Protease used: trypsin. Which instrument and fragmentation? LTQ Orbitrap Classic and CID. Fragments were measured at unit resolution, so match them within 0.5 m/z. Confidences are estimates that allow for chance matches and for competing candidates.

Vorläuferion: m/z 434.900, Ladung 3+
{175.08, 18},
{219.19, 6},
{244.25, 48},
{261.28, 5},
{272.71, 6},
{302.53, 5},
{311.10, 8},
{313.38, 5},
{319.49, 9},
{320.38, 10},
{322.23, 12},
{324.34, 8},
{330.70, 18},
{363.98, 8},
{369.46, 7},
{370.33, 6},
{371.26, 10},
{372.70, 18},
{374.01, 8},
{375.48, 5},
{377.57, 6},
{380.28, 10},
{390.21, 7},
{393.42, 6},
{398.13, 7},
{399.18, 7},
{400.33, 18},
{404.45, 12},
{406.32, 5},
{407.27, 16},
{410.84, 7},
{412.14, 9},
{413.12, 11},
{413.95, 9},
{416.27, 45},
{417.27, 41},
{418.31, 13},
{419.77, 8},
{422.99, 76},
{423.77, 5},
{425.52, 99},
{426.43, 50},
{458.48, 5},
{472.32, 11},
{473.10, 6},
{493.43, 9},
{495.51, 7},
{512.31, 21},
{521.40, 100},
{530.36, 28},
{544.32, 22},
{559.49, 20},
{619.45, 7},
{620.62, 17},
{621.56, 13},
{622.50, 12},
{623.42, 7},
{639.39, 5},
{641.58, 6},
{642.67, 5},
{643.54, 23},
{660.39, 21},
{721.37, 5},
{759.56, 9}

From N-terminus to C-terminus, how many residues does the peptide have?
A total of 12 residues.

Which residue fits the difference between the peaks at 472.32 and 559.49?
The match is serine (S): gap 87.17, residue mass 87.03.

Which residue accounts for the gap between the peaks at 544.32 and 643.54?
Spacing 99.22 -> valine (V), residue mass 99.07.

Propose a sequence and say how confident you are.
KENTAVTSIDPK
Confidence: 99%

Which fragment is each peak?
244.25 y2, 272.71 b5^2, 330.70 y6^2, 363.98 b7-H2O^2, 372.70 b7^2, 380.28 y7^2, 472.32 y4, 521.40 b10-H2O^2, 530.36 b10^2, 544.32 b5, 559.49 y5, 643.54 b6, 660.39 y6, 759.56 y7

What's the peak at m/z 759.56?
Peak m/z 759.56 -> y7: the last 7 residues (VTSIDPK), charge 1+.

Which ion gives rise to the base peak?
The m/z 521.40 peak is b10-H2O^2, meaning the first 10 residues (KENTAVTSID), charge 2+ after loss of water.

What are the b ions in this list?
b5, b6, b7 and b10.

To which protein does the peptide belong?
DUF5606 domain-containing protein (BatF92_10640, A0A0P0FHM6), residues 72 to 83.